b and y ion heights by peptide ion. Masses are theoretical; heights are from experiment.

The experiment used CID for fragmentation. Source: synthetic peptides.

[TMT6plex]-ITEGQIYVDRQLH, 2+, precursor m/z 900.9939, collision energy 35
```
343.254 <0.27> [b(1)]
384.212 <0.01> [y(6)²⁺]
397.219 <0.02> [y(3)]
444.302 <0.13> [b(2)]
553.320 <0.69> [y(4)]
573.345 <0.34> [b(3)]
586.315 <0.04> [y(9)²⁺]
630.366 <0.14> [b(4)]
668.347 <0.22> [y(5)]
679.347 <0.02> [y(11)²⁺]
702.888 <0.13> [b(10)²⁺]
729.870 <0.22> [y(12)²⁺]
758.425 <0.40> [b(5)]
766.917 <0.62> [b(11)²⁺]
767.416 <1.00> [y(6)]
823.459 <0.29> [b(12)²⁺]
871.509 <0.63> [b(6)]
930.479 <0.28> [y(7)]
1034.572 <0.19> [b(7)]
1043.563 <0.15> [y(8)]
1133.640 <0.12> [b(8)]
1171.622 <0.08> [y(9)]
1228.643 <0.19> [y(10)]
1248.667 <0.44> [b(9)]
1357.686 <0.05> [y(11)]
1404.768 <0.06> [b(10)]
1458.734 <0.10> [y(12)]
1645.911 <0.26> [b(12)]
```

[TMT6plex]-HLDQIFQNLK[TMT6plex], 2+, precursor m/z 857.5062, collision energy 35
```
367.229 <0.18> [b(1)]
376.276 <0.24> [y(1)]
480.313 <0.11> [b(2)]
489.360 <0.08> [y(2)]
595.340 <1.00> [b(3)]
603.403 <0.17> [y(3)]
613.330 <0.02> [b(8)²⁺]
669.872 <0.02> [b(9)²⁺]
723.399 <0.25> [b(4)]
731.461 <0.12> [y(4)]
836.483 <0.31> [b(5)]
878.530 <0.37> [y(5)]
983.551 <0.14> [b(6)]
991.614 <0.15> [y(6)]
1111.610 <0.12> [b(7)]
1119.672 <0.72> [y(7)]
1225.653 <0.11> [b(8)]
1234.699 <0.25> [y(8)]
1338.737 <0.16> [b(9)]
1347.783 <0.25> [y(9)]
```

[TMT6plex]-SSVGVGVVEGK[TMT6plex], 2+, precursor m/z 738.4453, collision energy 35
```
317.202 <0.13> [b(1)]
376.276 <0.19> [y(1)]
404.234 <0.33> [b(2)]
433.297 <0.81> [y(2)]
503.303 <0.37> [b(3)]
560.324 <0.54> [b(4)]
562.340 <0.45> [y(3)]
659.393 <0.69> [b(5)]
661.408 <0.64> [y(4)]
716.414 <0.38> [b(6)]
760.477 <0.14> [y(5)]
815.482 <0.53> [b(7)]
817.498 <1.00> [y(6)]
914.551 <0.34> [b(8)]
916.567 <0.18> [y(7)]
973.588 <0.75> [y(8)]
1043.593 <0.50> [b(9)]
1072.656 <0.17> [y(9)]
1100.615 <0.06> [b(10)]
1159.688 <0.19> [y(10)]
```

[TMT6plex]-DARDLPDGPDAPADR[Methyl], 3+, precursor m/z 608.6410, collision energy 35
```
189.135 <0.06> [y(1)]
286.671 <0.02> [b(3)²⁺]
344.185 <0.22> [b(4)²⁺]
345.197 <0.10> [b(1)]
400.727 <0.04> [b(5)²⁺]
449.253 <0.01> [b(6)²⁺]
472.251 <0.06> [y(4)]
506.767 <1.00> [b(7)²⁺]
512.738 <0.03> [y(10)²⁺]
535.277 <0.05> [b(8)²⁺]
543.289 <0.32> [y(5)]
572.335 <0.01> [b(3)]
583.804 <0.01> [b(9)²⁺]
641.317 <0.59> [b(10)²⁺]
658.315 <0.02> [y(6)]
676.836 <0.07> [b(11)²⁺]
687.362 <0.04> [b(4)]
725.362 <0.01> [b(12)²⁺]
740.363 <0.12> [y(14)²⁺]
755.368 <0.02> [y(7)]
760.881 <0.03> [b(13)²⁺]
800.446 <0.01> [b(5)]
812.390 <0.49> [y(8)]
818.394 <0.37> [b(14)²⁺]
927.417 <0.01> [y(9)]
1012.526 <0.03> [b(7)]
1024.469 <0.02> [y(10)]
1137.553 <0.03> [y(11)]
```

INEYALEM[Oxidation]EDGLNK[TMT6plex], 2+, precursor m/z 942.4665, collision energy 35
```
376.276 <0.96> [y(1)]
490.319 <0.52> [y(2)]
520.240 <0.09> [b(4)]
526.268 <0.09> [y(7)²⁺]
591.277 <0.26> [b(5)]
603.403 <0.30> [y(3)]
647.332 <0.17> [y(9)²⁺]
660.424 <0.70> [y(4)]
682.850 <0.09> [y(10)²⁺]
704.361 <0.30> [b(6)]
764.382 <0.39> [y(11)²⁺]
775.451 <0.52> [y(5)]
828.903 <0.26> [y(12)²⁺]
833.404 <0.30> [b(7)]
885.924 <0.30> [y(13)²⁺]
904.494 <0.61> [y(6)]
980.439 <0.26> [b(8)]
1051.529 <0.74> [y(7)]
1109.482 <0.13> [b(9)]
1180.572 <1.00> [y(8)]
1224.509 <0.17> [b(10)]
1281.530 <0.09> [b(11)]
1293.656 <0.57> [y(9)]
1364.693 <0.17> [y(10)]
1394.614 <0.13> [b(12)]
1508.657 <0.17> [b(13)]
1527.756 <0.13> [y(11)]
1656.799 <0.17> [y(12)]
```

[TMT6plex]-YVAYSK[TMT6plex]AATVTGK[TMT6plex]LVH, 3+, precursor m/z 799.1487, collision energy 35
```
393.234 <0.10> [b(1)]
491.816 <0.06> [y(7)²⁺]
492.302 <0.10> [b(2)]
563.339 <0.10> [b(3)]
577.858 <0.06> [y(9)²⁺]
585.850 <0.16> [b(6)²⁺]
621.368 <0.42> [b(7)²⁺]
656.887 <0.45> [b(8)²⁺]
707.411 <0.39> [b(9)²⁺]
725.487 <0.13> [y(4)]
726.402 <0.13> [b(4)]
756.945 <0.23> [b(10)²⁺]
782.509 <0.19> [y(5)]
807.469 <0.06> [b(11)²⁺]
813.434 <0.03> [b(5)]
835.980 <0.16> [b(12)²⁺]
883.556 <0.32> [y(6)]
917.054 <0.16> [y(13)²⁺]
952.572 <0.29> [y(14)²⁺]
982.625 <0.16> [y(7)]
1002.106 <0.29> [y(15)²⁺]
1014.608 <0.13> [b(13)²⁺]
1071.151 <0.23> [b(14)²⁺]
1083.672 <0.29> [y(8)]
1120.685 <1.00> [b(15)²⁺]
1154.709 <0.06> [y(9)]
1225.747 <0.06> [y(10)]
1312.767 <0.06> [b(8)]
1413.814 <0.03> [b(9)]
```

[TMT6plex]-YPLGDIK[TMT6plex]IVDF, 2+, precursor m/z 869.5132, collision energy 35
```
393.234 <0.20> [b(1)]
603.370 <0.02> [b(3)]
623.384 <0.12> [b(7)²⁺]
660.392 <0.01> [b(4)]
673.400 <0.02> [y(10)²⁺]
679.926 <0.17> [b(8)²⁺]
729.460 <0.14> [b(9)²⁺]
775.419 <0.23> [b(5)]
786.974 <1.00> [b(10)²⁺]
850.524 <0.03> [y(5)]
888.503 <0.02> [b(6)]
963.608 <0.18> [y(6)]
1078.635 <0.01> [y(7)]
1135.656 <0.04> [y(8)]
1248.740 <0.01> [y(9)]
1345.793 <0.33> [y(10)]
```

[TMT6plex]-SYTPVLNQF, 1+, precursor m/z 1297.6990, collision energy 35
```
480.266 <0.23> [b(2)]
521.272 <0.02> [y(4)]
581.313 <0.87> [b(3)]
678.366 <0.03> [b(4)]
717.393 <0.35> [y(6)]
777.434 <0.98> [b(5)]
818.441 <0.10> [y(7)]
890.518 <0.92> [b(6)]
981.504 <0.03> [y(8)]
1004.561 <0.84> [b(7)]
1132.620 <1.00> [b(8)]
```

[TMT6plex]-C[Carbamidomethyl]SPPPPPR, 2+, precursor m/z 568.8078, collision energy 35
```
175.119 <0.07> [y(1)]
272.172 <0.05> [y(2)]
330.695 <0.03> [y(6)²⁺]
369.224 <0.10> [y(3)]
374.211 <0.02> [y(7)²⁺]
390.201 <0.52> [b(1)]
466.277 <0.14> [y(4)]
477.233 <0.90> [b(2)]
563.330 <0.12> [y(5)]
574.286 <0.07> [b(3)]
660.383 <1.00> [y(6)]
671.338 <0.11> [b(4)]
747.415 <0.53> [y(7)]
768.391 <0.07> [b(5)]
865.444 <0.06> [b(6)]
962.497 <0.06> [b(7)]
```

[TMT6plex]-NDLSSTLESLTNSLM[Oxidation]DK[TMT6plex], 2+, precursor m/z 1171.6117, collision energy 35
```
376.276 <0.64> [y(1)]
459.240 <0.64> [b(2)]
491.303 <0.14> [y(2)]
572.324 <0.29> [b(3)]
638.338 <0.07> [y(3)]
659.356 <0.21> [b(4)]
746.388 <0.14> [b(5)]
751.422 <0.07> [y(4)]
838.454 <0.14> [y(5)]
847.436 <0.21> [b(6)]
942.495 <0.21> [y(15)²⁺]
952.497 <0.21> [y(6)]
960.520 <0.36> [b(7)]
1053.545 <0.29> [y(7)]
1089.562 <1.00> [b(8)]
1176.595 <0.14> [b(9)]
1253.661 <0.64> [y(9)]
1289.679 <0.29> [b(10)]
1382.703 <0.29> [y(10)]
1390.726 <0.21> [b(11)]
1495.787 <0.21> [y(11)]
1504.769 <0.21> [b(12)]
1591.801 <0.07> [b(13)]
1596.835 <0.14> [y(12)]
1683.867 <0.14> [y(13)]
1704.885 <0.14> [b(14)]
1770.899 <0.21> [y(14)]
1851.921 <0.14> [b(15)]
1883.983 <0.14> [y(15)]
1966.948 <0.43> [b(16)]
```

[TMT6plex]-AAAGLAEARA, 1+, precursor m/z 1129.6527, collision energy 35
```
317.193 <0.05> [y(3)]
372.244 <0.13> [b(2)]
443.282 <0.20> [b(3)]
446.236 <0.01> [y(4)]
500.303 <0.38> [b(4)]
517.273 <0.03> [y(5)]
613.387 <0.56> [b(5)]
630.357 <0.03> [y(6)]
684.424 <0.56> [b(6)]
687.378 <0.08> [y(7)]
758.416 <0.09> [y(8)]
813.467 <1.00> [b(7)]
829.453 <0.08> [y(9)]
884.504 <0.45> [b(8)]
1040.605 <0.65> [b(9)]
```

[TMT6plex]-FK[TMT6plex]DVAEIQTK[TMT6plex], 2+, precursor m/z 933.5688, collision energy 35
```
376.276 <0.21> [y(1)]
377.239 <0.10> [b(1)]
477.323 <0.16> [y(2)]
574.839 <0.04> [b(6)²⁺]
605.382 <0.16> [y(3)]
631.381 <0.05> [b(7)²⁺]
695.411 <0.10> [b(8)²⁺]
718.466 <0.29> [y(4)]
734.497 <0.10> [b(2)]
745.935 <0.23> [b(9)²⁺]
847.509 <0.23> [y(5)]
849.523 <1.00> [b(3)]
918.546 <0.15> [y(6)]
948.592 <0.12> [b(4)]
1017.614 <0.64> [y(7)]
1019.629 <0.12> [b(5)]
1132.641 <0.14> [y(8)]
1148.672 <0.34> [b(6)]
1261.756 <0.21> [b(7)]
1389.814 <0.26> [b(8)]
1489.899 <0.08> [y(9)]
1490.862 <0.16> [b(9)]
```

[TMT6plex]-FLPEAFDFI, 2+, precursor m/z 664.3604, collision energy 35
```
279.170 <0.14> [y(2)]
377.239 <0.02> [b(1)]
394.197 <0.21> [y(3)]
490.323 <0.23> [b(2)]
541.266 <0.14> [y(4)]
612.303 <0.09> [y(5)]
716.418 <0.16> [b(4)]
787.455 <0.37> [b(5)]
838.398 <0.16> [y(7)]
934.524 <0.63> [b(6)]
951.482 <0.02> [y(8)]
1049.551 <1.00> [b(7)]
1196.619 <0.05> [b(8)]
```